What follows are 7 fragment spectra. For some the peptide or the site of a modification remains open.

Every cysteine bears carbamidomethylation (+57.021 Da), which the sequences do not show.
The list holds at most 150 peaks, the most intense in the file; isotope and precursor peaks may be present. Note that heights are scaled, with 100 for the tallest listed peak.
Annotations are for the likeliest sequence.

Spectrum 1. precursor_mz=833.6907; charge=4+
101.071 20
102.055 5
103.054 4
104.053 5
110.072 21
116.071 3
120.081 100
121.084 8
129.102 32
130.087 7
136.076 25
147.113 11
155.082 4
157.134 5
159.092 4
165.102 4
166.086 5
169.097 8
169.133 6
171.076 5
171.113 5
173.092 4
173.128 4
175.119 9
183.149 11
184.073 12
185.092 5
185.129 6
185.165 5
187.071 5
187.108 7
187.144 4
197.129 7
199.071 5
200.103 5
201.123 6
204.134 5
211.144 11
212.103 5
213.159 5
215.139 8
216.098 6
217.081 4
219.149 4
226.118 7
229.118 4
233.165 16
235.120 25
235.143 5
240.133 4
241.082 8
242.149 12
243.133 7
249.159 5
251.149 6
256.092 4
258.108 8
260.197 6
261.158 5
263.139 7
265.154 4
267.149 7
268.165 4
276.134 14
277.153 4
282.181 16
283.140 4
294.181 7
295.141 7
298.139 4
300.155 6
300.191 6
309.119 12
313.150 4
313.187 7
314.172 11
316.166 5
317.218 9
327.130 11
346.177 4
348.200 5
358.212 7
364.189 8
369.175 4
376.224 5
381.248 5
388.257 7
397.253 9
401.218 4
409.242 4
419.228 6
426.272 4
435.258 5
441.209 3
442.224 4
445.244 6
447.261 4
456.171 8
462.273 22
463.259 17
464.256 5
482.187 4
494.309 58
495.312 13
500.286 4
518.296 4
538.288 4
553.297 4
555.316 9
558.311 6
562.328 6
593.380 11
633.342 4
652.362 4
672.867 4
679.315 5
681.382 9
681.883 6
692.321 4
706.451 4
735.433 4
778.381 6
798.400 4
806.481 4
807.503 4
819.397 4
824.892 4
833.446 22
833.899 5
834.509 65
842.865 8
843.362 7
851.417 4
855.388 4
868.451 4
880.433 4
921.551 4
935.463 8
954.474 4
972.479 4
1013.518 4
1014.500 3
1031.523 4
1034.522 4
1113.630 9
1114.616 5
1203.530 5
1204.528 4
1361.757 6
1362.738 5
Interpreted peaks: 120.081: immonium F, 494.309: y4, 129.102: y1-H2O, 136.076: immonium Y, 110.072: immonium H, 101.071: immonium Q, 463.259: b4, 282.181: b3-H2O, 495.312: y4 iso1, 593.380: y5, 147.113: y1, 681.382: y12(2+), 397.253: y3, 169.097: b2-H2O, 121.084: immonium F iso1, 364.189: internal SLY, 130.087: y1-NH3, 358.212: internal PLF, 187.108: b2, 295.141: internal PSQ-H2O, 681.883: y12(2+) iso1, 562.328: b5, 260.197: y2, 1361.757: y12, 300.155: internal TTP, 445.244: b4-H2O, 300.191: b3, 376.224: internal LYV, 435.258: a4, 706.451: y6, 921.551: y8, 633.342: internal PLFFQ, 672.867: y12-NH3(2+), 313.150: internal PSQ, 807.503: y7, 346.177: internal SLY-H2O, 441.209: internal PSQQ
Candidates, best first:
1. VSLYVIDGTTPLFFQADTPSQQNTIVPHLK at M+2, 80%
2. VSLYVIDGTTPLFFQ[+0.9840]ADTPSQQNTIVPHLK at M+1, 5%
A deamidated peptide is hard to tell from a heavier isotope of the unmodified one.
Protein: Translation machinery-associated protein 20 (NCU08678, Q7S8V7)
Location: 56-85
Taxon: Neurospora crassa

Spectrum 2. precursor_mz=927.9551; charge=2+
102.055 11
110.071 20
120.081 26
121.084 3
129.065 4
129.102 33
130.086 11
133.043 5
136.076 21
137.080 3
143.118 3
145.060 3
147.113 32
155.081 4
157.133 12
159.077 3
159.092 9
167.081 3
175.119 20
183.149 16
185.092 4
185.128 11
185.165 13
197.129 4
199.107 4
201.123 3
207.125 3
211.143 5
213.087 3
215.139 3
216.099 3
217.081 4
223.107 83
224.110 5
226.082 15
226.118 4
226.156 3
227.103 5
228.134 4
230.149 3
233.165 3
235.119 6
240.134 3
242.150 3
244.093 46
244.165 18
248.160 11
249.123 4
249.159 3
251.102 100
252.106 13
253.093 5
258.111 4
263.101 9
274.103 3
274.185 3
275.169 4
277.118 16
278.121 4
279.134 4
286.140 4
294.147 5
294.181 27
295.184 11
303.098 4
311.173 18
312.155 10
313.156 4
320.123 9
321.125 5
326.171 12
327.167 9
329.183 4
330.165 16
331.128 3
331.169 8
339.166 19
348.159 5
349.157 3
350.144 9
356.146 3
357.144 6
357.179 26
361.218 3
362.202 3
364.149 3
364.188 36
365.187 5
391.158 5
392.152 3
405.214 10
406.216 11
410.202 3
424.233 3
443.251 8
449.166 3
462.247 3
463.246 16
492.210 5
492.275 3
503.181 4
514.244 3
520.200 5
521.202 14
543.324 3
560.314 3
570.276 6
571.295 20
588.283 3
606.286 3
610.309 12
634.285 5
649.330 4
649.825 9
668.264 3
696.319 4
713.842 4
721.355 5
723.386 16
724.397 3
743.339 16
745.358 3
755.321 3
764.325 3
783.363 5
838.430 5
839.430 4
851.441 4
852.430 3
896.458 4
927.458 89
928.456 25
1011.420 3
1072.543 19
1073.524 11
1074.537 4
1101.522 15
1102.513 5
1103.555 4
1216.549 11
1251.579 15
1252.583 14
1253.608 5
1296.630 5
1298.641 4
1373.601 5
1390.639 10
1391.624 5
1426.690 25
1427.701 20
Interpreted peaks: 927.458: precursor(2+), 244.093: b2, 357.179: b3, 1426.690: y12, 136.076: immonium Y, 1427.701: y12 iso1, 175.119: y1, 339.166: b3-H2O, 723.386: y6, 1101.522: y9, 226.082: b2-H2O, 326.171: internal PLD, 1216.549: y10, 102.055: a1, 851.441: y7, 713.842: y12(2+), 329.183: a3, 410.202: b4-H2O, 274.185: y2, 216.099: a2, 560.314: y5, 137.080: immonium Y iso1, 361.218: y3
Candidates, best first:
1. ENLAPLDSYQYAQSVR at M+1, 99%
Elemental formula: C81H124N22O28
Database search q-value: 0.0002
Protein: Sulfate transporter (NCU02632, Q7SDH8)
Location: 80-95
Taxon: Neurospora crassa

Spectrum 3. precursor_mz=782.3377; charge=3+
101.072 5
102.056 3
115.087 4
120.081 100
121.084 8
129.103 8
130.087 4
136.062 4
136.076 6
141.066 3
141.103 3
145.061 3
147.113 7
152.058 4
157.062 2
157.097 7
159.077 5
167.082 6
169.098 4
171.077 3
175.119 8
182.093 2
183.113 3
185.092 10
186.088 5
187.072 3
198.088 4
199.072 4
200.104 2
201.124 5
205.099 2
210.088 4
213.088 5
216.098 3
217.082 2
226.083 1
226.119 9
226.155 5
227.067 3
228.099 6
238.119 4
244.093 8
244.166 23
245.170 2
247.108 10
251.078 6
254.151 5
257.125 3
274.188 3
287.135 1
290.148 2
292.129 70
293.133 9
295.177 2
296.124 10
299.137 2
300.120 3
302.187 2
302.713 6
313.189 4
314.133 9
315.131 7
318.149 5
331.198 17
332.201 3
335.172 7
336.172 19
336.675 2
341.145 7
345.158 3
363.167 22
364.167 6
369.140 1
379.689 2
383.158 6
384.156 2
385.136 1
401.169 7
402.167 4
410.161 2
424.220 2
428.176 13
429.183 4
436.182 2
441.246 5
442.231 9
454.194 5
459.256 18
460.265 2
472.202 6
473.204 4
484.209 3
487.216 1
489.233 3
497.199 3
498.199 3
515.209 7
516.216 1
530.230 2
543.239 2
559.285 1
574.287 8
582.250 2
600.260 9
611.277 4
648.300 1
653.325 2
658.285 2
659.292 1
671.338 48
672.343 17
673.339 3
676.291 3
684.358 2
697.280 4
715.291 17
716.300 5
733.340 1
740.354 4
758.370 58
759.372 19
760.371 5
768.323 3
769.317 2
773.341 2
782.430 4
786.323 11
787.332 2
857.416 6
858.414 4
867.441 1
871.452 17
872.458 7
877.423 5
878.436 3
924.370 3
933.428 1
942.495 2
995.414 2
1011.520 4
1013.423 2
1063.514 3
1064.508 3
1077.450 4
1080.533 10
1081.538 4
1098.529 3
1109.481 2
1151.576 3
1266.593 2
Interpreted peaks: 120.081: immonium F, 292.129: b3, 758.370: y7, 671.338: y6, 244.166: y2, 363.167: b4, 336.172: y6(2+), 759.372: y7 iso1, 459.256: y4, 871.452: y8, 672.343: y6 iso1, 331.198: y3, 428.176: internal SPDQ, 185.092: internal PS, 296.124: internal PSE-H2O, 293.133: b3 iso1, 442.231: y4-NH3, 314.133: internal PSE, 600.260: internal PSESAQ, 121.084: immonium F iso1, 129.103: y1-H2O, 244.093: internal QD, 574.287: y5, 147.113: y1, 157.097: y3-H2O(2+), 335.172: a4, 401.169: internal PSES, 341.145: internal PDQ, 872.458: y8 iso1, 315.131: internal AQD, 472.202: internal PSESA, 167.082: internal PS-H2O, 364.167: b4 iso1, 159.077: internal SA, 226.155: y2-H2O, 101.072: immonium Q, 213.088: internal PD, 441.246: y4-H2O, 760.371: y7 iso2, 201.124: internal LS, 1077.450: b11, 740.354: y7-H2O, 1011.520: y10-H3PO4, 130.087: y1-NH3, 313.189: y3-H2O, 169.098: internal AP, 198.088: internal QS-H2O, 199.072: internal SE-H2O, 429.183: internal SPDQ iso1, 145.061: b2, 300.120: internal SPD, 216.098: internal QS, 141.103: internal AP-CO, 141.066: internal SA-H2O, 102.056: immonium E, 345.158: b4-H2O, 332.201: y3 iso1, 676.291: b7, 187.072: internal DA, 183.113: internal LS-H2O, 658.285: b7-H2O, 1109.481: y10, 200.104: internal AQ, 245.170: y2 iso1, 379.689: y7(2+), 942.495: y9, 217.082: internal SE, 336.675: y6(2+) iso1, 653.325: y6-H2O, 205.099: internal GF, 287.135: internal SAQ, 648.300: a7, 659.292: b7-H2O iso1
Candidates, best first:
1. SGFAPSESAQDASS[+79.9663]ALSPDQSPK at M+1, 85%
2. SGFAPSESAQDAS[+79.9663]SALSPDQSPK at M+1, 15%
Localization is not certain.
Elemental formula: C94H147N26O42P
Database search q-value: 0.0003
Protein: Transmembrane protein (NCU03263, Q7SEG5)
Location: 1450-1472
Taxon: Neurospora crassa

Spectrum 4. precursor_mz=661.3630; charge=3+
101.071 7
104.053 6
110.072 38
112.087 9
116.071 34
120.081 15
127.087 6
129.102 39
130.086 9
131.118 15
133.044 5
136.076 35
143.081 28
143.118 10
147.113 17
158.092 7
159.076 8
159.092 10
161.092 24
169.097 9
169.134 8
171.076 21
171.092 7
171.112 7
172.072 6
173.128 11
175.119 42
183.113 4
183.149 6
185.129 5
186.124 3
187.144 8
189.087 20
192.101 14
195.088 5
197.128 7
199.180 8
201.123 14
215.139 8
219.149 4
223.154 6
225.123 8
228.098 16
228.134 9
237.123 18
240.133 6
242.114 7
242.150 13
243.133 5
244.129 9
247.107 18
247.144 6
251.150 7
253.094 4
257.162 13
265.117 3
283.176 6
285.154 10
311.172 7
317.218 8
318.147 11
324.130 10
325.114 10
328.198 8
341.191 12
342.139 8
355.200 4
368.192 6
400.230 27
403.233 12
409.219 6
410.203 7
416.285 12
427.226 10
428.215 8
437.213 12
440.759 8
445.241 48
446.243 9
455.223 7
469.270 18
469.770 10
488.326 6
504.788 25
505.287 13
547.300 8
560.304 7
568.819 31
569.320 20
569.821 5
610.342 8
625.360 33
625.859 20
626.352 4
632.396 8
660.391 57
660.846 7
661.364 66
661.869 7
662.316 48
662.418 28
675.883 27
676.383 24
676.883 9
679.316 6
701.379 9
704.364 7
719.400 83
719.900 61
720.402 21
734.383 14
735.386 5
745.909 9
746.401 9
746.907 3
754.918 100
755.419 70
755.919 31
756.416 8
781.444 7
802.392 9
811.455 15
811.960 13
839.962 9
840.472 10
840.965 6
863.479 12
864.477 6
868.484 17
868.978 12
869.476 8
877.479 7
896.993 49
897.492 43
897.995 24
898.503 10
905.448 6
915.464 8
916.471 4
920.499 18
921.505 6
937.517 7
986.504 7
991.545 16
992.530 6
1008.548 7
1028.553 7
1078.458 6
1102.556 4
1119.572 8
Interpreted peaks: 754.918: y16(2+), 719.400: y15(2+), 755.419: y16(2+) iso1, 719.900: y15(2+) iso1, 896.993: y20(2+), 897.492: y20(2+) iso1, 175.119: y1, 625.360: y13(2+), 568.819: y12(2+), 755.919: y16(2+) iso2, 400.230: y4, 675.883: y14(2+), 504.788: y11(2+), 161.092: a2, 897.995: y20(2+) iso2, 676.383: y14(2+) iso1, 720.402: y15(2+) iso2, 171.076: b2-H2O, 569.320: y12(2+) iso1, 189.087: b2, 625.859: y13(2+) iso1, 920.499: y10-NH3, 469.270: y10(2+), 868.484: y19(2+), 228.098: b3-H2O, 991.545: y11-NH3, 811.455: y17(2+), 242.150: internal LQ, 505.287: y11(2+) iso1, 811.960: y17(2+) iso1, 868.978: y19(2+) iso1, 863.479: y9-NH3, 285.154: internal GGGL, 898.503: y20(2+) iso3, 469.770: y10(2+) iso1, 143.118: internal GL-CO, 169.097: internal PA, 112.087: immonium R-NH3, 745.909: y16-H2O(2+), 228.134: internal GGL, 676.883: y14(2+) iso2, 746.401: y16-NH3(2+), 342.139: b5-H2O, 869.476: y19(2+) iso2, 610.342: y6-NH3, 159.076: internal TG, 756.416: y16(2+) iso3, 440.759: y9(2+), 187.144: internal TL-CO, 215.139: internal TL, 455.223: b6-H2O, 158.092: y1-NH3, 560.304: y12-NH3(2+), 101.071: immonium Q, 171.112: internal GL, 197.128: internal TL-H2O, 311.172: internal GPGV, 172.072: internal GGG, 921.505: y10-NH3 iso1, 864.477: y9-NH3 iso1, 569.821: y12(2+) iso2, 185.129: internal LA, 746.907: y16-NH3(2+) iso1
Candidates, best first:
1. STGGGLASTLQAGPGVARPAGR at M+1, 99%
Elemental formula: C82H141N29O28
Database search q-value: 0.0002
Protein: Sm protein B (NCU02508, Q7SHV3)
Location: 110-131
Taxon: Neurospora crassa

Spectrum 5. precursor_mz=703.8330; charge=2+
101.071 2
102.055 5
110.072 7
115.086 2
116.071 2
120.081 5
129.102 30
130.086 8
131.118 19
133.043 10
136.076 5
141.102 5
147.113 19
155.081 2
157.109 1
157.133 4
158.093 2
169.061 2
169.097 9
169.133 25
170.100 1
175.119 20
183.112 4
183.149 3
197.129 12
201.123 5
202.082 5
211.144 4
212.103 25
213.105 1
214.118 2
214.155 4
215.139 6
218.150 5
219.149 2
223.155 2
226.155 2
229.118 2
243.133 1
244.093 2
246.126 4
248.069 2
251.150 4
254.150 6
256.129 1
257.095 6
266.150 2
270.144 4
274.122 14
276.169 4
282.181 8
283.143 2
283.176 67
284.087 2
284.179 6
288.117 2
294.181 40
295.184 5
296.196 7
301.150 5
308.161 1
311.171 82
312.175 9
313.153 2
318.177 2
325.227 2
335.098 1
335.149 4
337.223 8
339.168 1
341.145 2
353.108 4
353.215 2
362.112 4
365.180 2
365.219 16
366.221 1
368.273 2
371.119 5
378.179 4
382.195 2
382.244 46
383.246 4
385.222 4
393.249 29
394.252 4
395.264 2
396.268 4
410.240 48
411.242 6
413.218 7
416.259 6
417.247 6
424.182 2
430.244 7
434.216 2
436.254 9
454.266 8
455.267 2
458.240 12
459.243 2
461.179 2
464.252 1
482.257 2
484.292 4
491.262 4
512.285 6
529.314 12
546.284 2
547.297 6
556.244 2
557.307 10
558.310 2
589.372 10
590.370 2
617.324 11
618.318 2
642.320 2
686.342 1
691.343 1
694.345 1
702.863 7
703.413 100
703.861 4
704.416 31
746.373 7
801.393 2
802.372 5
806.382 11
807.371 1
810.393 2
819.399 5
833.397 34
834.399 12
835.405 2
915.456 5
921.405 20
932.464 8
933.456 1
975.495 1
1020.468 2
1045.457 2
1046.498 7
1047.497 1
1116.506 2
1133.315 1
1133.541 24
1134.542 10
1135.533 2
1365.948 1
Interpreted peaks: 833.397: y7, 1133.541: y10, 175.119: y1, 274.122: b2, 834.399: y7 iso1, 617.324: y5, 1134.542: y10 iso1, 133.043: immonium C(cam), 932.464: y8, 746.373: y6, 1046.498: y9, 417.247: y3, 102.055: immonium E, 301.150: y2-NH3, 246.126: a2, 318.177: y2, 546.284: y4, 365.180: y6-NH3(2+), 158.093: y1-NH3, 1116.506: y10-NH3, 835.405: y7 iso2, 157.109: y1-H2O, 1047.497: y9 iso1
Candidates, best first:
1. LCSNVSEAEVE[+14.0157]R, 90%
Elemental formula: C56H95N17O23S
Error: +0.5 ppm
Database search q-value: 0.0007
Protein: Mitochondrial-processing peptidase subunit beta (pep, P11913)
Location: 375-386
Taxon: Neurospora crassa

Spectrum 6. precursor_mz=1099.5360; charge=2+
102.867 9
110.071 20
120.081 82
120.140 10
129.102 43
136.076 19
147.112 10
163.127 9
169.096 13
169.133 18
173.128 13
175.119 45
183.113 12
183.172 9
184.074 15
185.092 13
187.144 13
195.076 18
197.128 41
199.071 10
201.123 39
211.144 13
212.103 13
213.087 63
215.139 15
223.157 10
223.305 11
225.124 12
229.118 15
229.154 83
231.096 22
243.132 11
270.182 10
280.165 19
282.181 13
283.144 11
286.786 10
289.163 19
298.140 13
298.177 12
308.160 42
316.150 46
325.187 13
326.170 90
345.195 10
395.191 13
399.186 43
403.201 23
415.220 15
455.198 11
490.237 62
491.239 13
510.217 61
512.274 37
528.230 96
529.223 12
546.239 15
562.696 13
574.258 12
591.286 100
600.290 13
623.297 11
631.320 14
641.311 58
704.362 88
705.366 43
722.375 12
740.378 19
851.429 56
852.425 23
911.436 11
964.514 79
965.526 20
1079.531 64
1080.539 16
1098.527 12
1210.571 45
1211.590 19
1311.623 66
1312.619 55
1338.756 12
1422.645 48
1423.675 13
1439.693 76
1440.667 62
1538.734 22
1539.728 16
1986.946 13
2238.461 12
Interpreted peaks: 591.286: y5, 528.230: b5-H2O, 326.170: b3-H2O, 704.362: y6, 120.081: immonium F, 964.514: y8, 1439.693: y12, 1311.623: y11, 1079.531: y9, 213.087: b2-H2O, 490.237: y4, 641.311: b6-H2O, 851.429: y7, 1312.619: y11 iso1, 1422.645: y12-NH3, 316.150: internal LSD, 175.119: y1, 1210.571: y10, 705.366: y6 iso1, 197.128: internal TL-H2O, 201.123: internal LS, 403.201: y3, 852.425: y7 iso1, 231.096: b2, 1538.734: y13, 965.526: y8 iso1, 289.163: y2, 740.378: b7-H2O, 1080.539: y9 iso1, 1539.728: y13 iso1, 229.118: internal DL, 546.239: b5, 215.139: internal TL, 491.239: y4 iso1, 187.144: internal TL-CO, 298.140: internal LSD-H2O, 173.128: internal LS-CO, 183.113: internal LS-H2O, 574.258: y5-NH3
Candidates, best first:
1. ETLSDLVQTMDLFLTSNNR at M+1, 80%
2. ETLSDLVQ[+0.9840]TMDLFLTSNNR, 15%
A deamidated peptide is hard to tell from a heavier isotope of the unmodified one.
Protein: Ribosomal RNA-processing protein 12 (NCU01675, Q1K5H7)
Location: 891-909
Taxon: Neurospora crassa

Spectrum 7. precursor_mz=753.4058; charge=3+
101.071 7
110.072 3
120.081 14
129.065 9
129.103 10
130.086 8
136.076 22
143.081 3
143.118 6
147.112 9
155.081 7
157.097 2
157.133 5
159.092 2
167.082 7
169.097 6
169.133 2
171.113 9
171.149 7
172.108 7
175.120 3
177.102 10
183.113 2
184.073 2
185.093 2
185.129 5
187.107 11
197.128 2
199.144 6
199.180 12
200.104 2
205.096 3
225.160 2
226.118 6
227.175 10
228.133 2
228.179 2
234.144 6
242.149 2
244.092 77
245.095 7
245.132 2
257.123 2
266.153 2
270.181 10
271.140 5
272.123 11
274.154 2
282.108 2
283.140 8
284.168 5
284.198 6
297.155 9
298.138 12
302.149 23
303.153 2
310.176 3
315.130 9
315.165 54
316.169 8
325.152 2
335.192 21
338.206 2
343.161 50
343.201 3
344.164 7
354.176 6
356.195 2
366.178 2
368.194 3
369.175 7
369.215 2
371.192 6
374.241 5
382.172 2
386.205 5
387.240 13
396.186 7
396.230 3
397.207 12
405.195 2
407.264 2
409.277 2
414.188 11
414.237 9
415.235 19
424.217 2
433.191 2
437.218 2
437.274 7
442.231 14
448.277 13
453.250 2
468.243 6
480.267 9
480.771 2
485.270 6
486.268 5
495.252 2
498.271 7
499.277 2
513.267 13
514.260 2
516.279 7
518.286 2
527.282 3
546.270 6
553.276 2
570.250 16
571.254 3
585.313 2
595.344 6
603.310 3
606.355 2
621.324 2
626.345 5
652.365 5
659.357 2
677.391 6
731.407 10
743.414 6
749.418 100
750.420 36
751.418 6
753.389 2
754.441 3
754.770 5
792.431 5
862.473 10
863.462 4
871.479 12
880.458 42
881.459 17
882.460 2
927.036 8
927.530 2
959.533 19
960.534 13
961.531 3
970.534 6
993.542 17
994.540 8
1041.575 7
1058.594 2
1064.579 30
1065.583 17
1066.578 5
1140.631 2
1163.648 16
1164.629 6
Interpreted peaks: 959.533: y9, 120.081: immonium F, 960.534: y9 iso1, 199.180: a2, 862.473: y8, 227.175: b2, 129.103: y1-H2O, 147.112: y1, 480.267: y9(2+), 130.086: y1-NH3, 1041.575: y10-NH3, 101.071: immonium Q, 677.391: y6, 374.241: b3, 961.531: y9 iso2, 606.355: y5, 518.286: y4-NH3, 407.264: y3, 480.771: y9(2+) iso1, 1058.594: y10, 228.179: b2 iso1
Candidates, best first:
1. LIFAPAGASADPSVPGQAAQFLK at M+2, 55%

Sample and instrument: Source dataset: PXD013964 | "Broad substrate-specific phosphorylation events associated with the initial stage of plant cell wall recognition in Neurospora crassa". Sample from Neurospora crassa. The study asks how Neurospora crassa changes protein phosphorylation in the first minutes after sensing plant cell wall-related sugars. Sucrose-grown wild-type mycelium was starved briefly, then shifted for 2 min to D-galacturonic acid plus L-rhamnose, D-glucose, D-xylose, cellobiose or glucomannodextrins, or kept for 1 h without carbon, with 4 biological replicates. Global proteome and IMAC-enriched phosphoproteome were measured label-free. Mycelia lysed, reduced, alkylated, trypsin digested, C18 desalted; 200 µg peptides enriched for phosphopeptides by Fe3+-NTA IMAC; label-free LC-MS/MS on Q Exactive (HF) for global and phospho-proteome. Protease: trypsin.